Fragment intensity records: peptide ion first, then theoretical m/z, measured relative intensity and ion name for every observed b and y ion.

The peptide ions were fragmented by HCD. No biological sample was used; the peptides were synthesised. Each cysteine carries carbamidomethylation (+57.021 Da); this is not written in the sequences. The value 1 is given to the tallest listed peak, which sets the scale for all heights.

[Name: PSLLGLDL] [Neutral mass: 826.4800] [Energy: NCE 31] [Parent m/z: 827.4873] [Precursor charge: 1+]
[185.092,0.20] b2
[247.129,0.14] y2
[298.176,1.00] b3
[411.260,0.28] b4
[417.234,0.08] y4
[468.282,0.19] b5
[530.318,0.16] y5
[581.366,0.17] b6
[696.393,0.39] b7
END

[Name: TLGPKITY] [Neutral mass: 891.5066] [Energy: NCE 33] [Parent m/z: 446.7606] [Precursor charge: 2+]
[182.081,1.00] y1
[215.139,0.67] b2
[272.160,0.10] b3
[283.129,0.26] y2
[311.184,0.07] y5^2
[369.213,0.02] b4
[497.308,0.89] b5
[524.308,0.13] y4
[610.392,0.27] b6
[621.361,0.26] y5
[678.382,0.89] y6
[711.440,0.19] b7
[791.466,0.06] y7
END

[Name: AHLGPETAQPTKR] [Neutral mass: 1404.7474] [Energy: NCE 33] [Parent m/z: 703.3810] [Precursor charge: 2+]
[175.119,0.10] y1
[209.103,1.00] b2
[322.187,0.60] b3
[379.209,0.13] b4
[501.314,0.10] y4
[514.280,0.05] y9^2
[542.791,0.08] y10^2
[599.333,0.07] y11^2
[667.862,0.13] y12^2
[700.410,0.06] y6
[801.458,0.10] y7
[905.448,0.05] b9
[930.500,0.05] y8
[1027.553,0.34] y9
[1084.575,0.84] y10
[1197.659,0.72] y11
END

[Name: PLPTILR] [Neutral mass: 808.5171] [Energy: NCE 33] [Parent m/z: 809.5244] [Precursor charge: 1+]
[175.119,1.00] y1
[211.144,0.31] b2
[288.203,0.24] y2
[308.197,0.06] b3
[401.287,0.12] y3
[409.245,0.40] b4
[502.335,0.06] y4
[522.329,0.34] b5
[599.388,0.60] y5
[635.413,0.30] b6
[712.472,0.10] y6
END

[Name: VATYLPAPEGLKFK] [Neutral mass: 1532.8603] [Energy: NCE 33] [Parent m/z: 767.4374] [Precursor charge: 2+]
[147.113,0.02] y1
[171.113,0.11] b2
[272.160,0.22] b3
[294.181,0.04] y2
[409.742,0.05] y7^2
[422.276,0.07] y3
[435.224,0.07] b4
[493.787,0.07] y9^2
[535.360,0.02] y4
[548.308,0.03] b5
[550.329,0.03] y10^2
[592.382,0.08] y5
[721.424,0.01] y6
[818.477,0.33] y7
[889.514,0.07] y8
[986.567,1.00] y9
[1099.651,0.11] y10
[1262.714,0.04] y11
[1363.762,0.03] y12
END

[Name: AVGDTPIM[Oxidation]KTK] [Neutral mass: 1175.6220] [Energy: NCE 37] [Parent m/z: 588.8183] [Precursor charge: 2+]
[147.113,0.16] y1
[171.113,1.00] b2
[228.134,0.19] b3
[248.160,0.25] y2
[343.161,0.13] b4
[367.217,0.38] y6^2
[376.255,0.34] y3
[417.741,0.22] y7^2
[444.209,0.08] b5
[475.255,0.02] y8^2
[503.766,0.15] y9^2
[523.291,0.36] y4
[553.300,0.10] y10^2
[636.375,0.15] y5
[733.428,0.92] y6
[834.475,0.35] y7
[949.502,0.08] y8
[1006.524,0.60] y9
[1105.592,0.01] y10
END